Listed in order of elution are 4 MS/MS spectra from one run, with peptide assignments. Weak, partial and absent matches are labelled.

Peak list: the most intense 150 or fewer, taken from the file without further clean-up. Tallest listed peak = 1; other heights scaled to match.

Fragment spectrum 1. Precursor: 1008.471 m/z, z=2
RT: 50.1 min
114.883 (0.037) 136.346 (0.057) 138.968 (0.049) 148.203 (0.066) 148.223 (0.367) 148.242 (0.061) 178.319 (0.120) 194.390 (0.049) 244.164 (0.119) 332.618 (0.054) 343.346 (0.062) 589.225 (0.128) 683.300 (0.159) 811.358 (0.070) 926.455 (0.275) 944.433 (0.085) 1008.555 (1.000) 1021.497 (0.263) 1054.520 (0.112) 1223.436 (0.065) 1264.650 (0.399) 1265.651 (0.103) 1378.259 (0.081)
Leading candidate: AMEQEYPIGAPGEQGVDPK
Estimated confidence: fairly high, 90%
Modified residues: none; Theoretical neutral mass: 2014.9306 Da; Bond coverage: 5 of 18; Order not shown by the fragments: A1-E5, P7-I8, G9-A10, P11-D17, P18-K19
Peak labels: 1264.65 -> y13; 926.46 -> y9; 589.23 -> b5; 244.16 -> y2; 1054.52 -> y11; 1265.65 -> y13 M+1; 944.43 -> b8-18

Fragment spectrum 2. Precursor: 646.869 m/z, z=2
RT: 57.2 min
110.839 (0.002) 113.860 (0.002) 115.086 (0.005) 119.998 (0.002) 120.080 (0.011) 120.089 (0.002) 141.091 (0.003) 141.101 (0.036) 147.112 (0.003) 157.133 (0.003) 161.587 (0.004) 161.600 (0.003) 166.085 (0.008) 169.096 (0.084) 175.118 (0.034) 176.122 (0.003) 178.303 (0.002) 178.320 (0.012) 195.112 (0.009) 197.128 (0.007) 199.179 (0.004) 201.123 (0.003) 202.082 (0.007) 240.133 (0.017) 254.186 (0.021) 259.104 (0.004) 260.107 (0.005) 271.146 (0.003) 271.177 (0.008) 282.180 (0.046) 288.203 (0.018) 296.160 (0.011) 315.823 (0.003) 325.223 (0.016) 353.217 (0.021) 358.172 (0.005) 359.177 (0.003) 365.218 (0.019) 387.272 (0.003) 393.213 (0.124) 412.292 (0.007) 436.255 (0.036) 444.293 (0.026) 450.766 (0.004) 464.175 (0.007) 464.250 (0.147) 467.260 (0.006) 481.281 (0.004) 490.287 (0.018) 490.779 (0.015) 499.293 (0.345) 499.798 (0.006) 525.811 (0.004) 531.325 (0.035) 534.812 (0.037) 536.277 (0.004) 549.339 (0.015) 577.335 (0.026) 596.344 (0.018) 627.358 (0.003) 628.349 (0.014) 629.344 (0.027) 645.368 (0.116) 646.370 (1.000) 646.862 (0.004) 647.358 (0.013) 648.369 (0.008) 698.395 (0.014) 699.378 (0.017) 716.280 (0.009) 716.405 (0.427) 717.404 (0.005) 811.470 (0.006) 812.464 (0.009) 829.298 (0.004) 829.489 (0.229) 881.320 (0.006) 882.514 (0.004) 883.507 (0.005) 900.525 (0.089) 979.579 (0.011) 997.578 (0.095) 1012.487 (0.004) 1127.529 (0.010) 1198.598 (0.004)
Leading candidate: (pyro)-EIAPAIANSGVLR
Estimated confidence: medium, 75%
Peak labels: 716.41 -> y7; 499.29 -> y10^2; 829.49 -> y8; 464.25 -> b5; 393.21 -> b4; 997.58 -> y10; 900.53 -> y9; 169.10 -> internal AP; 282.18 -> internal IAP; 534.81 -> y11^2; 141.10 -> internal AP-28; 436.26 -> a5; 531.33 -> y5; 175.12 -> y1; 577.34 -> b6; 444.29 -> y4; 353.22 -> internal IAPA; 365.22 -> a4; 288.20 -> y2; 490.29 -> y10-18^2; 240.13 -> internal APA; 699.38 -> y7-17; 490.78 -> y10-17^2; 549.34 -> a6; 698.40 -> y7-18; 296.16 -> b3; 812.46 -> y8-17; 271.18 -> y2-17; 202.08 -> internal NS; 197.13 -> a2; 499.80 -> y10^2 M+1; 467.26 -> internal PAIAN; 883.51 -> y9-17; 717.40 -> y7 M+1; 358.17 -> internal NSGV; 882.51 -> y9-18; 450.77 -> y9^2; 525.81 -> y11-18^2; 259.10 -> internal NSG; 627.36 -> y6-18; 387.27 -> y3; 176.12 -> y1 M+1

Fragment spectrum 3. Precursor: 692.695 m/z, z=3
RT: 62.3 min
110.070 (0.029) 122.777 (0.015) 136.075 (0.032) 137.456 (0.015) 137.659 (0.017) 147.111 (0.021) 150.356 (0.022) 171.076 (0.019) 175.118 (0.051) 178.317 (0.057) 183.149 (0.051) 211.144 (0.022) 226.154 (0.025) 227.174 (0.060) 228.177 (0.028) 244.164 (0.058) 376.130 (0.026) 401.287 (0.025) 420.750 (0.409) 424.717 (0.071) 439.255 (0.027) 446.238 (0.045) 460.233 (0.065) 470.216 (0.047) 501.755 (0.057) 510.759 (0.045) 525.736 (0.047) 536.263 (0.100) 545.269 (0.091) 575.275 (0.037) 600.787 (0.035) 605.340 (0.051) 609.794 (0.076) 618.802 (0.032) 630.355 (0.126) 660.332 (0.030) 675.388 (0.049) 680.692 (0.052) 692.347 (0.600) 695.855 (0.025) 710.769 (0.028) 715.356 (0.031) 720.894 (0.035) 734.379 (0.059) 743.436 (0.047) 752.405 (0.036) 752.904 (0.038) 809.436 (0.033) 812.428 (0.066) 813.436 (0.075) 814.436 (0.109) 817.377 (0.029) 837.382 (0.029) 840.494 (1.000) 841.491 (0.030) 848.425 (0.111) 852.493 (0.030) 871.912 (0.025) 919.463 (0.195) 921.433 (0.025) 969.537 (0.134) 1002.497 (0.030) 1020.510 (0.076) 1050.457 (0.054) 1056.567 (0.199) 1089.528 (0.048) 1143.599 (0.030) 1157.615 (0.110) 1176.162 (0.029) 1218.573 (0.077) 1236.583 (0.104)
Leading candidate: PIHSGIEGGATSEPLNDLIR
Estimated confidence: high, 99%
Modified residues: none; Theoretical neutral mass: 2075.0647 Da; Bond coverage: 12 of 19; Order not shown by the fragments: P1-I2, H3-I6, N16-D17
Peak labels: 840.49 -> y7; 420.75 -> y7^2; 1056.57 -> y9; 919.46 -> b10; 969.54 -> y8; 630.36 -> y5; 848.43 -> b9; 1157.62 -> y10; 1236.58 -> b13; 545.27 -> b12-18^2; 1218.57 -> b13-18; 609.79 -> b13-18^2; 1020.51 -> b11; 424.72 -> b9^2; 460.23 -> b10^2; 227.17 -> internal LI; 734.38 -> b7; 501.76 -> b11-18^2; 175.12 -> y1; 183.15 -> a2; 605.34 -> b6; 1089.53 -> b12-18; 743.44 -> y6; 510.76 -> b11^2; 618.80 -> b13^2; 1002.50 -> b11-18; 841.49 -> y7 M+1; 110.07 -> immonium H; 401.29 -> y3; 211.14 -> b2

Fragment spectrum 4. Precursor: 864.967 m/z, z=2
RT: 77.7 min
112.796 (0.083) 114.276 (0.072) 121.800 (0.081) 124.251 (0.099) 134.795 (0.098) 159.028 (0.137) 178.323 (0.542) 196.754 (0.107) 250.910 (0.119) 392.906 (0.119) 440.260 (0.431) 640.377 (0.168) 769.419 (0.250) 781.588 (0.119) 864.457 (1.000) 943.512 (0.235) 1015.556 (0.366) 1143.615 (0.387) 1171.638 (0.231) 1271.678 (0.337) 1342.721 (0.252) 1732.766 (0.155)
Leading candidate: TLATAQQFVESLPRPA
Estimated confidence: fairly high, 90%
Modified residues: none; Theoretical neutral mass: 1727.9206 Da; Bond coverage: 7 of 15; Order not shown by the fragments: T1-T4, F8-V9, S11-L12, P13-A16
Peak labels: 440.26 -> y4; 1143.62 -> y10; 1015.56 -> y9; 1271.68 -> y11; 1342.72 -> y12; 769.42 -> y7; 640.38 -> y6

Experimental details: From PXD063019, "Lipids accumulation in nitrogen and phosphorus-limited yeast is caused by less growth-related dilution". The study's record names Yarrowia lipolytica and Rhodotorula toruloides. Recorded for this sample: strain: IFO0880; material: cells; method: label-free data-dependent acquisition, Orbitrap Fusion Lumos. Protein digestion was performed with trypsin. Precursor fragmentation: HCD.